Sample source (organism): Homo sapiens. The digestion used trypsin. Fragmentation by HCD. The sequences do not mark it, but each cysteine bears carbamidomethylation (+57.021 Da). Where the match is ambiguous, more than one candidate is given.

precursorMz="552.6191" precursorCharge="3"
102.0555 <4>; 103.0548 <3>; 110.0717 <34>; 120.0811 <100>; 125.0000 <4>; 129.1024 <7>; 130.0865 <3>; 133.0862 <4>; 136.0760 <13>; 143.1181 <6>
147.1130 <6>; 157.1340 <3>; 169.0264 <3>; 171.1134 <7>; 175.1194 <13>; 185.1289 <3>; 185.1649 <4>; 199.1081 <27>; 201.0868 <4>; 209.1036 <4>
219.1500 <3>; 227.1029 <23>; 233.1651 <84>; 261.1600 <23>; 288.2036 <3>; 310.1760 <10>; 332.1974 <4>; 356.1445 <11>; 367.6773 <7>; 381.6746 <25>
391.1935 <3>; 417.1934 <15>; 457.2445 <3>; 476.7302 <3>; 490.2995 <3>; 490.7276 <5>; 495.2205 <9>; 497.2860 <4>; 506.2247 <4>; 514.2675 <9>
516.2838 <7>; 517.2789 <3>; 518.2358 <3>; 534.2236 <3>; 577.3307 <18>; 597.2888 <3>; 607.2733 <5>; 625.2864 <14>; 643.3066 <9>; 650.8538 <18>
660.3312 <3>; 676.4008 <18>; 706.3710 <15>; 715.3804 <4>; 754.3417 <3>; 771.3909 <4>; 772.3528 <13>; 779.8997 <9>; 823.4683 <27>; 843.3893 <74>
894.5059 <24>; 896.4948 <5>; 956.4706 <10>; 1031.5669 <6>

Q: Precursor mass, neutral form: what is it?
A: 1654.835 Da, the result of (m/z minus 1.00728) times 3.

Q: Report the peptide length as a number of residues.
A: Peptide length = 15 residues.

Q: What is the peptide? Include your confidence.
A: PEEPTAHAFVSTLTR (confidence 99%)

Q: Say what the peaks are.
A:
- 102.0555: imm. E
- 110.0717: imm. H
- 120.0811: imm. F
- 175.1194: y_1
- 199.1081: a_2
- 209.1036: int. AH
- 227.1029: b_2
- 356.1445: b_3
- 381.6746: b_7^2+
- 417.1934: b_8^2+
- 490.2995: y_4
- 490.7276: b_9^2+
- 516.2838: y_9^2+
- 577.3307: y_5
- 597.2888: a_6
- 607.2733: b_6-18
- 625.2864: b_6
- 650.8538: y_12^2+
- 676.4008: y_6
- 706.3710: y_13-18^2+
- 715.3804: y_13^2+
- 771.3909: y_14-17^2+
- 779.8997: y_14^2+
- 823.4683: y_7
- 894.5059: y_8
- 1031.5669: y_9